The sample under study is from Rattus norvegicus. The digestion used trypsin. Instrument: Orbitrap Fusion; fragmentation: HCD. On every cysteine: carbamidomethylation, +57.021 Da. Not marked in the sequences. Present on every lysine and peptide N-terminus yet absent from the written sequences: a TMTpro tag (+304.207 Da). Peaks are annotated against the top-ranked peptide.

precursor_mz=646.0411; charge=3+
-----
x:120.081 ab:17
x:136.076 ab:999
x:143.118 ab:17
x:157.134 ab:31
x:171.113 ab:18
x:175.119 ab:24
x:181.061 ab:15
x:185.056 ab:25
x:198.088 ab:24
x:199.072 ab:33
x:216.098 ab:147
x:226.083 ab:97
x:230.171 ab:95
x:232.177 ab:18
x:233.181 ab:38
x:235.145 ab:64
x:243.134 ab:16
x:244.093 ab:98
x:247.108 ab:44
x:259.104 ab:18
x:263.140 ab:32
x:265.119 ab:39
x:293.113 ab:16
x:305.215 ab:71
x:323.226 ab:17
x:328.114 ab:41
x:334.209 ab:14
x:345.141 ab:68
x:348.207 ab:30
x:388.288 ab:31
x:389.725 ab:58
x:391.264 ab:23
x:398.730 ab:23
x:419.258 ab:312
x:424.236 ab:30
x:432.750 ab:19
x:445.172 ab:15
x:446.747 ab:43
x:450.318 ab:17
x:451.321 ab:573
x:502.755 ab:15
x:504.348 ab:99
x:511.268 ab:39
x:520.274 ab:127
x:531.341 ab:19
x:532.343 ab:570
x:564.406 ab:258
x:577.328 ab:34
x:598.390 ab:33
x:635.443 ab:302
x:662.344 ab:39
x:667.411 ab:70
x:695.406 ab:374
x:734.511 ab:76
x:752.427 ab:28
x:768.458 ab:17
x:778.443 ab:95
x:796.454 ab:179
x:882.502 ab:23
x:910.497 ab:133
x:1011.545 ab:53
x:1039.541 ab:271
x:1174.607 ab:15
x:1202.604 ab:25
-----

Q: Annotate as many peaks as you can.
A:
| m/z | ion |
|---|---|
| 451.321 | y1 |
| 564.406 | y2 |
| 635.443 | y3 |
| 734.511 | y4 |
| 419.258 | b1 |
| 532.343 | b2 |
| 695.406 | b3 |
| 796.454 | b4 |
| 910.497 | b5 |
| 1039.541 | b6 |
| 1202.604 | b7 |
| 778.443 | b4-H2O |
| 391.264 | a1 |
| 504.348 | a2 |
| 667.411 | a3 |
| 768.458 | a4 |
| 882.502 | a5 |
| 1011.545 | a6 |
| 1174.607 | a7 |
| 143.118 | int VA-CO |
| 171.113 | int VA |
| 198.088 | int TN-H2O |
| 216.098 | int TN |
| 226.083 | int NE-H2O |
| 235.145 | int YV-CO |
| 244.093 | int NE |
| 247.108 | int YT-H2O |
| 263.140 | int YV |
| 265.119 | int YT |
| 293.113 | int EY |
| 345.141 | int TNE |
| 136.076 | imm Y |
| 305.215 | tag ion |

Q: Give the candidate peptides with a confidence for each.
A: NLYTNEYVAIK (firm)

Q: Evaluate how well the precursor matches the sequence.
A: Since the calculated m/z is 646.0394, the error works out to +2.7 ppm.